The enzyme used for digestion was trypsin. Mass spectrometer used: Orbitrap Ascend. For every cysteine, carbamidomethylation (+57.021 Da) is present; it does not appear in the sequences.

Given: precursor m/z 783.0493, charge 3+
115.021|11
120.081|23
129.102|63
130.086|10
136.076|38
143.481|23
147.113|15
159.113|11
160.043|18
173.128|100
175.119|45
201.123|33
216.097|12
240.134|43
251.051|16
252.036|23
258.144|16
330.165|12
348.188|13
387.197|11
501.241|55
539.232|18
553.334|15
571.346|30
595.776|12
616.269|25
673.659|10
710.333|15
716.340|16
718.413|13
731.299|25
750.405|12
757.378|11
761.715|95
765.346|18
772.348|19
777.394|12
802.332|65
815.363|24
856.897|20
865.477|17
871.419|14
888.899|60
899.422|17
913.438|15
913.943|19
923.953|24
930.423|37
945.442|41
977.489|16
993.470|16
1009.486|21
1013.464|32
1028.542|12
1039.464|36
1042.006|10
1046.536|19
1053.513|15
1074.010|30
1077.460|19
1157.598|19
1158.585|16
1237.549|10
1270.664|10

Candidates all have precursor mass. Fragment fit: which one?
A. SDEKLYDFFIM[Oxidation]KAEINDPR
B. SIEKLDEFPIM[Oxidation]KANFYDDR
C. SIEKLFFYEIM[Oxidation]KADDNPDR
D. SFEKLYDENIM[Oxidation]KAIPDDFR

C

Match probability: 99%
Peaks accounted for:
173.128	a2
761.715	p-CH4SO^3+
802.332	y7
888.899	y14^2+
501.241	y4
175.119	y1
240.134	internal-EK-H2O
945.442	y15^2+
136.076	imm Y
930.423	y8
201.123	b2
1013.464	y9-CH4SO
571.346	b5
1074.010	y17^2+
731.299	y6
616.269	y5
923.953	b15^2+
815.363	y13^2+
120.081	imm F
1009.486	y16^2+
856.897	y14-CH4SO^2+
1157.598	b9
913.943	y15-CH4SO^2+ 13C
1077.460	y9
539.232	y9^2+
865.477	b7
258.144	internal-EK
977.489	y16-CH4SO^2+
716.340	y17^3+
553.334	b5-H2O
913.438	y15-CH4SO^2+
718.413	b6
595.776	y10^2+
330.165	b3
1028.542	b8
387.197	y3
1042.006	y17-CH4SO^2+
1270.664	b10